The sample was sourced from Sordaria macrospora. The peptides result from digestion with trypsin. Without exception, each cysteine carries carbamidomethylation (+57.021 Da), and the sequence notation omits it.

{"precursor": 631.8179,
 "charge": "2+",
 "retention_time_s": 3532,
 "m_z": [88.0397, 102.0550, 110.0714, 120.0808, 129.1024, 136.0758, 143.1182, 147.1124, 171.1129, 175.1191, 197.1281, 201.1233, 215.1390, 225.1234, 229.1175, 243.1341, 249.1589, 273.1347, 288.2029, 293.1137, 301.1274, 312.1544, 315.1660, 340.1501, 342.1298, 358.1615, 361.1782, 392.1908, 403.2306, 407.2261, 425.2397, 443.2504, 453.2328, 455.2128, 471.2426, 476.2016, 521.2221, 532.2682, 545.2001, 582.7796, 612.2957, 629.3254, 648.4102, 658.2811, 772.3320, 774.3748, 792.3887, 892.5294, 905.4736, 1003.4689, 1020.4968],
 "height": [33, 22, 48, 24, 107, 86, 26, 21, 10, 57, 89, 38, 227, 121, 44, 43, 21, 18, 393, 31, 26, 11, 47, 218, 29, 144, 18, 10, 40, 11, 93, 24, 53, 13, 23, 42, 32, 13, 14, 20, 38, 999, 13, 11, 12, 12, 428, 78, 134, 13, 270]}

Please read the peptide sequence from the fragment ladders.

The precursor is at m/z 631.8179, its charge is 2+, and its neutral mass is 1261.621 Da.

y ladder, read from the C-terminal end, beginning with water plus a proton (19.018):
y1 175.1191: +156.1013 = R
y2 288.2029: +113.0838 = L/I
y3 403.2306: +115.0277 = D
y4 532.2682: +129.0376 = E
y5 629.3254: +97.0572 = P
y6 792.3887: +163.0633 = Y
y7 905.4736: +113.0849 = L/I
y8 1020.4968: +115.0232 = D
Subtract the last y ion from the whole peptide (MH+): 242.13 = a gap that fits E + L/I, or K + N (order open)

The b-ion series, read from the N-terminus, with a start of 1.007 (one proton):
b2 243.1341: +242.1268 = a gap that fits E + L/I, or K + N (order open)
b3 358.1615: +115.0274 = D
b4 471.2426: +113.0811 = L/I

Reading, N- to C-terminus: [242.1268]DLYPEDLR (unresolved stretches are given as masses). I and L are not distinguished.

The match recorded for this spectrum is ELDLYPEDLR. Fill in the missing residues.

EL weighs 242.127, for the gap of 242.1268.
The peptide's calculated mass is 1261.619 Da.

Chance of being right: 0.99
Identified fragments: 629.33 [y5] | 792.39 [y6] | 288.20 [y2] | 1020.50 [y8] | 215.14 [a2] | 340.15 [b3-H2O] | 358.16 [b3] | 905.47 [y7] | 225.12 [b2-H2O] | 136.08 [immonium Y] | 175.12 [y1] | 315.17 [y5²⁺] | 229.12 [LD internal] | 243.13 [b2] | 403.23 [y3] | 612.30 [y5-NH3] | 201.12 [LD-CO internal] | 88.04 [immonium D] | 342.13 [PED internal] | 443.25 [a4] | 471.24 [b4] | 102.06 [a1] | 1003.47 [y8-NH3] | 532.27 [y4] | 455.21 [PEDL internal] | 774.37 [y6-H2O]
Likely interfering peptide: HYEDLNTKPFFAGLIK [z=3] - 147.11 [y1] | 301.13 [b2] | 545.20 [b4] | 648.41 [y6] | 658.28 [b5] | 892.53 [y8]